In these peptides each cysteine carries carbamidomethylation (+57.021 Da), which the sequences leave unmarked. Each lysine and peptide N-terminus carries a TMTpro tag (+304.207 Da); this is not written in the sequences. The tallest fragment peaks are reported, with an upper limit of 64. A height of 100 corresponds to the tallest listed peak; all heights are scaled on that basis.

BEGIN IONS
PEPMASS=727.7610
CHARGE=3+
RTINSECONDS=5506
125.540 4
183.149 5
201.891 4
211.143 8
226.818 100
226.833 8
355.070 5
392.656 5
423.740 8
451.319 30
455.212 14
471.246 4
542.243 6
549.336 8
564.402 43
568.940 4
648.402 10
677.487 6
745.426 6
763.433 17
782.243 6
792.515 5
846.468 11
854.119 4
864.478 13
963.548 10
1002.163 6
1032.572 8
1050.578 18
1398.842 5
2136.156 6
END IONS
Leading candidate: IMVDTVSPLEDILK
Confidence: 0.65
Alternatives: IMVDTVSPLEDLLK - 0.35
The I/L forms fit the peaks equally well.
Neutral mass: 2180.261 Da
Identified fragments for the first candidate:
183.149 int(PL-CO)
211.143 int(PL)
451.319 y1+
455.212 int(PLED)
471.246 int(LEDI)
549.336 b2+
564.402 y2+
648.402 b3+
677.487 y3+
745.426 b4-H2O+
763.433 b4+
792.515 y4+
846.468 b5-H2O+
864.478 b5+
963.548 b6+
1032.572 b7-H2O+
1050.578 b7+

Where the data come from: organism=Bdellovibrio bacteriovorus HD100. Enzyme used for proteolysis: trypsin. Acquired on Orbitrap Fusion Lumos.